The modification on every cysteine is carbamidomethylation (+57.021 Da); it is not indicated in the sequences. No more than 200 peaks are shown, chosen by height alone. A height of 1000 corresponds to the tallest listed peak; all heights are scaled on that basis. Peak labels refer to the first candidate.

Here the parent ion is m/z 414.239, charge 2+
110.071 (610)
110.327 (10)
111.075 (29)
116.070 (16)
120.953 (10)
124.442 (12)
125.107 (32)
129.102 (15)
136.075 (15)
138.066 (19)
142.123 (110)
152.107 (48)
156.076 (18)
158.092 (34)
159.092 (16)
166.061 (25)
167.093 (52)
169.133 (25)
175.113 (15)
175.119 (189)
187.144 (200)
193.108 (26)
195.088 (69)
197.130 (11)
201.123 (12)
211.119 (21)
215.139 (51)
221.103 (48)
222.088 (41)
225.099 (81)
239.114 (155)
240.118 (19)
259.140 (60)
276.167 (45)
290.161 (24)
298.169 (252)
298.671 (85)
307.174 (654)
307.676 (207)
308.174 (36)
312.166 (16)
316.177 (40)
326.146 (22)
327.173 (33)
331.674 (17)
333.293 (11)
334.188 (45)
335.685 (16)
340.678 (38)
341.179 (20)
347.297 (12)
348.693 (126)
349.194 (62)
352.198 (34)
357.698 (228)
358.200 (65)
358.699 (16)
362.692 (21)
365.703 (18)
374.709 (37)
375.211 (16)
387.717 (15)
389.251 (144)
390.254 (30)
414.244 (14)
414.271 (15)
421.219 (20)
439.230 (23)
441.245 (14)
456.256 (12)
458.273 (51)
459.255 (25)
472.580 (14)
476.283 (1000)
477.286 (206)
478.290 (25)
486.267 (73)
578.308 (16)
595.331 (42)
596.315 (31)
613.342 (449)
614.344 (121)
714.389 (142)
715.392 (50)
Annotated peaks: 175.119 (y1 +R), 276.167 (y2 +T), 389.251 (y3 +L), 476.283 (y4 +S), 613.342 (y5 +H), 307.174 (y5++), 714.389 (y6 +T), 357.698 (y6++), 215.139 (b2 +LT), 352.198 (b3 +H), 439.230 (b4 +S), 158.092 (y1-NH3), 259.140 (y2-NH3), 458.273 (y4-H2O), 459.255 (y4-NH3), 595.331 (y5-H2O), 596.315 (y5-NH3), 298.169 (y5-H2O++), 348.693 (y6-H2O++), 197.130 (b2-H2O), 334.188 (b3-H2O), 421.219 (b4-H2O), 187.144 (a2), 414.244 (parent++), 201.123 (int SL), 211.119 (int TH-CO), 221.103 (int TH-H2O), 225.099 (int HS), 239.114 (int TH), 326.146 (int THS), 110.071 (imm. H), 111.075 (imm. H M+1), 240.118 (int TH M+1), 298.671 (y5-H2O++ M+1), 307.676 (y5++ M+1), 349.194 (y6-H2O++ M+1), 358.200 (y6++ M+1), 358.699 (y6++ M+2), 390.254 (y3 M+1), 477.286 (y4 M+1), 478.290 (y4 M+2), 614.344 (y5 M+1), 715.392 (y6 M+1)
Top hit: LTHSLTR
Chance of being right: 0.99
Modified residues: none; Chemical formula: C35H62N12O11; Monoisotopic mass: 826.4661 Da; Share of listed intensity explained: 84%; Bonds covered: 6 of 6; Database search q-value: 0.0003; Specificity: one end was not made by the enzyme; Stretches of unproven order: none

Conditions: In terms of species, the sample is from Homo sapiens. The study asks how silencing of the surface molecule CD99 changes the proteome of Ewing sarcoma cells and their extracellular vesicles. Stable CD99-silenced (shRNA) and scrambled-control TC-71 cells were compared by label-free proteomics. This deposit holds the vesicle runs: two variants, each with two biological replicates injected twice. Digestion: trypsin. Recorded on Q Exactive.